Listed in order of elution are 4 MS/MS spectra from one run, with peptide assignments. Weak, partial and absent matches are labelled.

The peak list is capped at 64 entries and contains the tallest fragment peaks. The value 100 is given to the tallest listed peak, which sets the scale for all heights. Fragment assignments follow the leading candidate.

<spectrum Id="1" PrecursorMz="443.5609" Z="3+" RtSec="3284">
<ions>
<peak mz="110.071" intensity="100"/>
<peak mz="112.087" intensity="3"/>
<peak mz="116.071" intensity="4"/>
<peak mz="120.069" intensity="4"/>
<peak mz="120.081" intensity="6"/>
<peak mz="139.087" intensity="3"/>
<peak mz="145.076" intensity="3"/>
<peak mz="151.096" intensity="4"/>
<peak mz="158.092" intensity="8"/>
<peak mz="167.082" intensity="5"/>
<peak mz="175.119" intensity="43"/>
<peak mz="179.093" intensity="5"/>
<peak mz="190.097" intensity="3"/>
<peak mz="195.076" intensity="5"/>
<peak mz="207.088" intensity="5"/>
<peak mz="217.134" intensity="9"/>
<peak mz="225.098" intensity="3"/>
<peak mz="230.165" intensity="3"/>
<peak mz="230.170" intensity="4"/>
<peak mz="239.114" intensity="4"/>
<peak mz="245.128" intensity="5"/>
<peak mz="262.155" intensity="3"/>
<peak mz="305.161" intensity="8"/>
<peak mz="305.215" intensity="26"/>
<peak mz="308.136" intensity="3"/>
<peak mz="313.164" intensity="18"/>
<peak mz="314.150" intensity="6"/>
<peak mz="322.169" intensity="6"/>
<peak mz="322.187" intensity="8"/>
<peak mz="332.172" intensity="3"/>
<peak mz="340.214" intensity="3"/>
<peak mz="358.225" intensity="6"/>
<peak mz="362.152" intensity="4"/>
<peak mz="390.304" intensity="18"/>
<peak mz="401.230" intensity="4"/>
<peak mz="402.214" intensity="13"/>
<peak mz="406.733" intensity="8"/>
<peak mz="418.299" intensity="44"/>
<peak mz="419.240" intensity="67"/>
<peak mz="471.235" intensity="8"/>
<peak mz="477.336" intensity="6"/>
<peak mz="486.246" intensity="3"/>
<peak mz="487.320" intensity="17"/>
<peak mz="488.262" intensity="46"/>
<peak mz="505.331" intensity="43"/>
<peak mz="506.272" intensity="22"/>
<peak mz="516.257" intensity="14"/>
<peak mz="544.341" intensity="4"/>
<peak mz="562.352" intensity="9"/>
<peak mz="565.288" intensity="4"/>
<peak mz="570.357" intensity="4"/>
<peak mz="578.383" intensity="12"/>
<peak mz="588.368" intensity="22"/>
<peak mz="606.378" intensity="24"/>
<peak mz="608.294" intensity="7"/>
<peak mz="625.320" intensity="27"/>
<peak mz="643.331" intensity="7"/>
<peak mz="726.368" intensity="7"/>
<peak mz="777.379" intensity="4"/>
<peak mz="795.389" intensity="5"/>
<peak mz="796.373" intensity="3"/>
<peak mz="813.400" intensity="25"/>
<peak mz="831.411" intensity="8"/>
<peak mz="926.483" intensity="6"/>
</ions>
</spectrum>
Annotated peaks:
175.119: y1 +R
322.187: y2 +F
419.240: y3 +P
362.152: y5²⁺ +HS[Phospho]
418.299: b1 +[TMTpro]-L
505.331: b2 +S
606.378: b3 +T
158.092: y1-NH3
305.161: y2-NH3
401.230: y3-H2O
402.214: y3-NH3
488.262: y4-H3PO4
625.320: y5-H3PO4
313.164: y5-H3PO4²⁺
726.368: y6-H3PO4
813.400: y7-H3PO4
487.320: b2-H2O
588.368: b3-H2O
406.733: b5-H3PO4²⁺
390.304: a1
477.336: a2
578.383: a3
217.134: int PF-CO
239.114: int TH
245.128: int PF
110.071: Imm-H
112.087: Imm-R-NH3
120.081: Imm-F
305.215: whole tag
Peptide: [TMTpro]-LSTHS[Phospho]PFR, probability 0.99

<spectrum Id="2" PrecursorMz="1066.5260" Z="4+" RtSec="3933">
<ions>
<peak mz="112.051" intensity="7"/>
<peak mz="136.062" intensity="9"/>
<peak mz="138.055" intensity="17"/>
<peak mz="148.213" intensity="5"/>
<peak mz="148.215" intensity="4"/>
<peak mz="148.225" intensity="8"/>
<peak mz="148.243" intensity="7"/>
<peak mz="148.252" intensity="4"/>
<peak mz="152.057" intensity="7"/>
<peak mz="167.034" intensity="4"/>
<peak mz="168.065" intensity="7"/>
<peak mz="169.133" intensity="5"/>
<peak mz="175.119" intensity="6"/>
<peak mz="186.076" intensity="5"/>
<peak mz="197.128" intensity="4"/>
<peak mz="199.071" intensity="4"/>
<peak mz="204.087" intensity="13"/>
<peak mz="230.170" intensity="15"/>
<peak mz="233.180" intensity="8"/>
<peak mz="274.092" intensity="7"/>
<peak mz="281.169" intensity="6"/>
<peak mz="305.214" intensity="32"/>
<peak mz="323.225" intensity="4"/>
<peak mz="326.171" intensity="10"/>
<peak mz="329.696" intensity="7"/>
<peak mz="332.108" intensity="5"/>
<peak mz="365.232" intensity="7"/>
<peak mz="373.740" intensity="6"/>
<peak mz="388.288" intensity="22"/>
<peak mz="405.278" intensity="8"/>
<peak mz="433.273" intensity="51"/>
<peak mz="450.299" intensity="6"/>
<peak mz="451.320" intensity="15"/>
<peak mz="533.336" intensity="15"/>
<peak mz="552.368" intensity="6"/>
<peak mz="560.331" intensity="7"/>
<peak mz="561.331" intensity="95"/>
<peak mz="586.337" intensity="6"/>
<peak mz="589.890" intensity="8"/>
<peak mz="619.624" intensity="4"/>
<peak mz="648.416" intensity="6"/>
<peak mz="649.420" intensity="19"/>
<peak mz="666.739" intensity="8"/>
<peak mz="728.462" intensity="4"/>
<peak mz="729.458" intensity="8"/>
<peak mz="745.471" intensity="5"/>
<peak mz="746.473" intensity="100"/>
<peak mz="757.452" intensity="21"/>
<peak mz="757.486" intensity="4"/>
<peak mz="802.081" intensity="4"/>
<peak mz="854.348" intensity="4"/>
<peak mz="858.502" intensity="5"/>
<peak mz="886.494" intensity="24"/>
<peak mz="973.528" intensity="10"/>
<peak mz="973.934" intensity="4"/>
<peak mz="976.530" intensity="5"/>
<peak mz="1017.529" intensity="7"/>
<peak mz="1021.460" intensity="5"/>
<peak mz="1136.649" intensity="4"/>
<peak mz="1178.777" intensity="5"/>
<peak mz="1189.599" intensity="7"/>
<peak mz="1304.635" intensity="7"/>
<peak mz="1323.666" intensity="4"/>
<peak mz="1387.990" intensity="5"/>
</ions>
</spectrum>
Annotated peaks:
451.320: y1 +K[TMTpro]
552.368: y2 +T
649.420: y3 +P
746.473: y4 +P
373.740: y4²⁺
1178.777: y5 +K[TMTpro]
589.890: y5²⁺
666.739: y9³⁺
433.273: b1 +[TMTpro]-Q
561.331: b2 +Q
757.452: b4 +PV
886.494: b5 +E
973.528: b6 +S
1189.599: b8 +SE
1304.635: b9 +D
728.462: y4-H2O
405.278: a1
533.336: a2
729.458: a4
858.502: a5
169.133: int PV-CO
197.128: int PV
326.171: int PVE
332.108: int SED
305.214: whole tag
Peptide: [TMTpro]-QQPVESSEDSS[Phospho]DESDSSSEEEK[TMTpro]K[TMTpro]PPTK[TMTpro], probability 0.20; else [TMTpro]-QQPVESSEDSSDES[Phospho]DSSSEEEK[TMTpro]K[TMTpro]PPTK[TMTpro], probability 0.20; else [TMTpro]-QQPVESSEDSSDESDS[Phospho]SSEEEK[TMTpro]K[TMTpro]PPTK[TMTpro], probability 0.15; else [TMTpro]-QQPVESSEDS[Phospho]SDESDSSSEEEK[TMTpro]K[TMTpro]PPTK[TMTpro], probability 0.15
Same sequence; the site is what is uncertain.

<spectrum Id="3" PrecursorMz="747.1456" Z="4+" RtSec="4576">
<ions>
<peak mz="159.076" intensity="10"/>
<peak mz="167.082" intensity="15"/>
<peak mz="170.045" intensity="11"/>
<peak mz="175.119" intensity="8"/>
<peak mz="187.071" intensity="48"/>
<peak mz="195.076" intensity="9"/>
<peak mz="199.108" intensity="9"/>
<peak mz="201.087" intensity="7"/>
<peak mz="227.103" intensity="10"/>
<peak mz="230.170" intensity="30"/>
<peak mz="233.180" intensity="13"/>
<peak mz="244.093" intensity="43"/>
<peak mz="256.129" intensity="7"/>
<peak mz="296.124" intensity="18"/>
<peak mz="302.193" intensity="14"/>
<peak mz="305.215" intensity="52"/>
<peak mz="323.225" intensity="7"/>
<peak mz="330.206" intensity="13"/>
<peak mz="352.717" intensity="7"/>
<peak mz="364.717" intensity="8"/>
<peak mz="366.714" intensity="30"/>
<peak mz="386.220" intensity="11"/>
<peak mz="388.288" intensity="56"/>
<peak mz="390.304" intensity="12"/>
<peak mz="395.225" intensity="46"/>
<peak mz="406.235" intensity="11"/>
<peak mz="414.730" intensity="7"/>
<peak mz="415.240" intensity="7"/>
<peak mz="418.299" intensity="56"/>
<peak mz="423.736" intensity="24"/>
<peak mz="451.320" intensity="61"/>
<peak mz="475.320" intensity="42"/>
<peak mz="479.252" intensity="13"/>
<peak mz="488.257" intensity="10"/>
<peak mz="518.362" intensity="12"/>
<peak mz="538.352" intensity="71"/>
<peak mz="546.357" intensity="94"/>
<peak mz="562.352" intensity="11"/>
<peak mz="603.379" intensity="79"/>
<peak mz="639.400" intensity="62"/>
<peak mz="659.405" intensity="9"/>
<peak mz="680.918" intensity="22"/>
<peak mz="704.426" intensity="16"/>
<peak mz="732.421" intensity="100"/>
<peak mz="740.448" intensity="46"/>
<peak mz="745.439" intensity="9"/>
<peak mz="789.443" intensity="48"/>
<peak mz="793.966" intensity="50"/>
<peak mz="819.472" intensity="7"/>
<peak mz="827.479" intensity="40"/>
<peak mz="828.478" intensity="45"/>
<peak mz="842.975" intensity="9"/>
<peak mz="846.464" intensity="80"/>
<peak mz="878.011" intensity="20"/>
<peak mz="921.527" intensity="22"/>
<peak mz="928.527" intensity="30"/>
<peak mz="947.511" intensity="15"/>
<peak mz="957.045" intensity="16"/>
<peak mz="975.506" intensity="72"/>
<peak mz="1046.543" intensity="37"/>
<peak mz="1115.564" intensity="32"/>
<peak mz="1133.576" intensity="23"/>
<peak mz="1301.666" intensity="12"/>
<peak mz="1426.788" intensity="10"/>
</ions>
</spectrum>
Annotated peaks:
451.320: y1 +K[TMTpro]
538.352: y2 +S
639.400: y3 +T
740.448: y4 +T
827.479: y5 +S
928.527: y6 +T
680.918: y7²⁺ +K[TMTpro]
745.439: y8²⁺ +E
793.966: y9²⁺ +P
418.299: b1 +[TMTpro]-L
475.320: b2 +G
546.357: b3 +A
603.379: b4 +G
732.421: b5 +E
789.443: b6 +G
846.464: b7 +G
975.506: b8 +E
1046.543: b9 +A
1133.576: b10 +S
828.478: y10-H3PO4²⁺
878.011: y11-H3PO4²⁺
921.527: y12-H3PO4²⁺
957.045: y13-H3PO4²⁺
1115.564: b10-H2O
1301.666: b12-H3PO4
390.304: a1
518.362: a3
704.426: a5
947.511: a8
159.076: int AS
187.071: int GE
199.108: int PE-CO
201.087: int EA
227.103: int PE
244.093: int GEG
562.352: int EK[TMTpro]
659.405: int PEK[TMTpro]
305.215: whole tag
Peptide: [TMTpro]-LGAGEGGEASVS[Phospho]PEK[TMTpro]TSTTSK[TMTpro], probability 0.99

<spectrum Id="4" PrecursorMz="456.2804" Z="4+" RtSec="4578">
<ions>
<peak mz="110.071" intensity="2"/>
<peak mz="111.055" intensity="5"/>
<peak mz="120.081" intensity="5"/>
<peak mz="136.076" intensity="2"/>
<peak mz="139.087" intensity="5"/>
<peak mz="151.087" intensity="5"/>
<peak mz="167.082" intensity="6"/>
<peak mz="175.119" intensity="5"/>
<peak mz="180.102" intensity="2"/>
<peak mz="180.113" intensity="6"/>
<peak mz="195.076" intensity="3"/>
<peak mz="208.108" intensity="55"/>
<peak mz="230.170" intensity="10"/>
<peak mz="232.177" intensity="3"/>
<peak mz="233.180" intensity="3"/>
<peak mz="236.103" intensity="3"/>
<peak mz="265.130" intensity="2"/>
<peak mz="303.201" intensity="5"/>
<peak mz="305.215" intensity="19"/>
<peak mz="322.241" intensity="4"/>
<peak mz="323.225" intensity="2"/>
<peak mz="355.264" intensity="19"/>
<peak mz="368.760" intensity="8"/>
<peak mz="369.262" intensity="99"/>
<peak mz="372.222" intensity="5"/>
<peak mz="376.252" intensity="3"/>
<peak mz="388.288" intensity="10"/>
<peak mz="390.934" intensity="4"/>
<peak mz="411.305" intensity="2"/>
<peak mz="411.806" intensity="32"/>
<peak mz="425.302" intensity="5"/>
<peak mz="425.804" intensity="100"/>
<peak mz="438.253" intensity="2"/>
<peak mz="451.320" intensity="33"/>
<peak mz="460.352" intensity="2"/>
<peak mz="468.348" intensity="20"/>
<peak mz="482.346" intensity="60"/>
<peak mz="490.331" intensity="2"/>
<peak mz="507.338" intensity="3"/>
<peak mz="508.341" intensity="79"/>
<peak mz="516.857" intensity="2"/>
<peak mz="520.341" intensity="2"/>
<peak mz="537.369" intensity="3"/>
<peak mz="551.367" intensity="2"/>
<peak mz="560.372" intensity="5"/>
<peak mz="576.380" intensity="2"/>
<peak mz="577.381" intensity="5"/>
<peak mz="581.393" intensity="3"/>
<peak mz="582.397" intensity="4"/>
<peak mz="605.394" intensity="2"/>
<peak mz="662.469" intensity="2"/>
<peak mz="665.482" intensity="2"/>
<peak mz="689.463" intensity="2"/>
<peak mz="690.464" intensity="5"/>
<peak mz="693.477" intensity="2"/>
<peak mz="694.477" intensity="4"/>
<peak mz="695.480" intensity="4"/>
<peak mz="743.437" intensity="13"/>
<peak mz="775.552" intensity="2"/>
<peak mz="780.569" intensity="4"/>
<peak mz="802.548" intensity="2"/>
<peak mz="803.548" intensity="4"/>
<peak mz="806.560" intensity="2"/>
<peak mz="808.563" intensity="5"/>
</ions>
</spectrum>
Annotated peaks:
451.320: y1 +K[TMTpro]
508.341: y2 +G
605.394: y3 +P
303.201: y3²⁺
369.262: b1²⁺ +[TMTpro]-K[TMTpro]
425.804: b2²⁺ +L
482.346: b3²⁺ +L
490.331: y2-H2O
516.857: b4-H3PO4²⁺
560.372: b5-H3PO4²⁺
305.215: whole tag
Peptide: [TMTpro]-K[TMTpro]LLS[Phospho]SPGK[TMTpro], probability 0.80; else [TMTpro]-K[TMTpro]LLSS[Phospho]PGK[TMTpro], probability 0.20
Same sequence; the site is what is uncertain.

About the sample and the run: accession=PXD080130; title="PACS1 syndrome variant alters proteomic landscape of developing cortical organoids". Organism(s): Homo sapiens. Conditions of this sample: material: cortical organoids. For digestion, trypsin was used. Acquisition details: instrument Orbitrap Fusion Lumos, fragmentation HCD.